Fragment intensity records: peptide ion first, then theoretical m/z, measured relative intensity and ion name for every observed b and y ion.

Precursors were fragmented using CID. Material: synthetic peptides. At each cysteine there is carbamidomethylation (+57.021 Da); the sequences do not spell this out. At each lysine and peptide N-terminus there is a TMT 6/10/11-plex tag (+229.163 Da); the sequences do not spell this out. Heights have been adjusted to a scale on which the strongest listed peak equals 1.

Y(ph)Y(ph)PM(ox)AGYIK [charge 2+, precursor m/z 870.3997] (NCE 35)
376.276 1.000 "y1"
473.200 0.240 "b1"
489.360 0.400 "y2"
634.303 0.010 "y8 2+"
652.423 0.140 "y3"
709.445 0.390 "y4"
716.230 0.470 "b2"
780.482 0.320 "y5"
813.282 0.170 "b3"
927.517 0.010 "y6"
960.318 0.280 "b4"
1024.570 0.250 "y7"
1031.355 0.200 "b5"
1088.376 0.110 "b6"
1251.440 0.190 "b7"
1267.599 0.090 "y8"
1364.524 0.440 "b8"

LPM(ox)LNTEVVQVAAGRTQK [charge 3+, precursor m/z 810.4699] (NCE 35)
343.254 0.400 "b1"
376.276 0.100 "y1"
693.425 0.100 "y11 2+"
761.483 0.200 "y4"
865.492 0.100 "y14 2+"
1044.560 1.000 "b7"

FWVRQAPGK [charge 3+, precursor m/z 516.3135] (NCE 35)
188.642 0.020 "y1 2+"
265.679 0.350 "y3 2+"
301.197 0.030 "y4 2+"
376.276 0.150 "y1"
377.239 0.160 "b1"
409.747 1.000 "b4 2+"
433.297 0.220 "y2"
443.277 0.100 "y6 2+"
473.777 0.130 "b5 2+"
492.811 0.100 "y7 2+"
509.295 0.310 "b6 2+"
530.350 0.890 "y3"
557.822 0.030 "b7 2+"
563.318 0.230 "b2"
586.332 0.480 "b8 2+"
601.387 0.260 "y4"
662.386 0.240 "b3"
729.446 0.230 "y5"
818.487 0.020 "b4"
984.615 0.020 "y7"
1017.583 0.010 "b6"

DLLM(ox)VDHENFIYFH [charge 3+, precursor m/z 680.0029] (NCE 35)
303.145 0.079 "y2"
345.197 0.032 "b1"
458.281 0.016 "b2"
466.208 0.095 "y3"
535.281 0.095 "b7 2+"
553.756 0.206 "y8 2+"
571.365 0.048 "b3"
579.293 0.048 "y4"
599.802 0.095 "b8 2+"
611.270 0.048 "y9 2+"
656.824 0.159 "b9 2+"
660.804 0.048 "y10 2+"
718.401 0.063 "b4"
726.361 0.032 "y5"
730.358 0.540 "b10 2+"
786.900 0.714 "b11 2+"
817.469 0.032 "b5"
840.404 0.111 "y6"
847.406 0.016 "y13 2+"
868.432 1.000 "b12 2+"
932.496 0.175 "b6"
941.966 0.556 "b13 2+"
969.446 0.063 "y7"
1106.505 0.016 "y8"

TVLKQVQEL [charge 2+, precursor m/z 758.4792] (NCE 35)
331.218 0.060 "b1"
430.286 0.080 "b2"
450.818 0.080 "b4 2+"
514.847 0.240 "b5 2+"
543.370 0.080 "b3"
543.840 0.010 "y7 2+"
564.381 0.280 "b6 2+"
593.374 0.230 "y8 2+"
628.411 0.690 "b7 2+"
692.932 1.000 "b8 2+"
900.628 0.060 "b4"
973.588 0.110 "y6"
1028.687 0.060 "b5"
1086.672 0.100 "y7"
1127.755 0.080 "b6"
1185.740 0.090 "y8"